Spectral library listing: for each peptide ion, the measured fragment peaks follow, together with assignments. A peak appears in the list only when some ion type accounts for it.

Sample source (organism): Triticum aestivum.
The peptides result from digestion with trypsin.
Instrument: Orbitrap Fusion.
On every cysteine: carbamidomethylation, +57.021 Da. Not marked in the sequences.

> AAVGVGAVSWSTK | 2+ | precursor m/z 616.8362
129.102 ... 72 <y1-H2O>,
130.086 ... 11 <y1-NH3>,
143.081 ... 25 <b2>,
147.112 ... 28 <y1>,
159.092 ... 8 <imm(W)>,
228.134 ... 31 <internal AVG>,
242.149 ... 30 <b3>,
258.144 ... 8 <internal AVS>,
271.176 ... 18 <a4>,
285.155 ... 11 <internal GVGA>,
299.170 ... 60 <b4>,
315.165 ... 16 <internal GAVS>,
335.192 ... 20 <y3>,
608.301 ... 22 <y5>,
707.369 ... 19 <y6>,
778.410 ... 18 <y7>,
835.429 ... 100 <y8>,
991.525 ... 78 <y10>
Reliability: 0.99

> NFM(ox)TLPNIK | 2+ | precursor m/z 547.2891
120.081 ... 46 <imm(F)>,
129.102 ... 47 <y1-H2O>,
130.086 ... 8 <y1-NH3>,
147.112 ... 19 <y1>,
234.123 ... 73 <a2>,
260.196 ... 10 <y2>,
262.118 ... 18 <b2>,
325.186 ... 17 <internal LPN>,
345.155 ... 6 <b3-CH4SO>,
409.153 ... 10 <b3>,
453.281 ... 6 <y4-H2O>,
454.262 ... 6 <y4-NH3>,
471.291 ... 100 <y4>,
490.263 ... 7 <y8^2+>,
584.375 ... 20 <y5>,
685.423 ... 56 <y6>,
768.461 ... 30 <y7-CH4SO>,
832.458 ... 30 <y7>
Reliability: 0.99

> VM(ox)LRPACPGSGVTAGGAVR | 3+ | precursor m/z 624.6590
141.102 ... 9 <internal PA-CO>,
155.081 ... 11 <internal PG>,
169.097 ... 6 <internal PA>,
173.092 ... 9 <internal TA>,
175.119 ... 21 <y1>,
247.111 ... 11 <b2>,
257.161 ... 4 <y2-NH3>,
258.145 ... 4 <internal GVT>,
299.134 ... 4 <internal PGSG>,
402.244 ... 8 <y4>,
422.711 ... 17 <b7^2+>,
459.267 ... 54 <y5>,
499.749 ... 11 <b9^2+>,
514.777 ... 23 <y12^2+>,
516.297 ... 12 <b4>,
530.303 ... 54 <y6>,
543.266 ... 4 <b10^2+>,
562.770 ... 16 <b11-H2O^2+>,
571.778 ... 14 <b11^2+>,
595.331 ... 5 <b5-H2O>,
631.351 ... 100 <y7>,
662.831 ... 4 <b13-H2O^2+>,
684.389 ... 13 <b6>,
730.426 ... 14 <y8>,
780.421 ... 13 <b7-CH4SO>,
787.440 ... 39 <y9>,
813.432 ... 13 <y17^2+>,
813.930 ... 18 <y17^2+ iso1>,
816.427 ... 5 <a7>,
844.415 ... 54 <b7>,
874.470 ... 23 <y10>,
931.492 ... 12 <y11>,
1028.550 ... 12 <y12>,
1142.550 ... 14 <b11>
Reliability: 0.99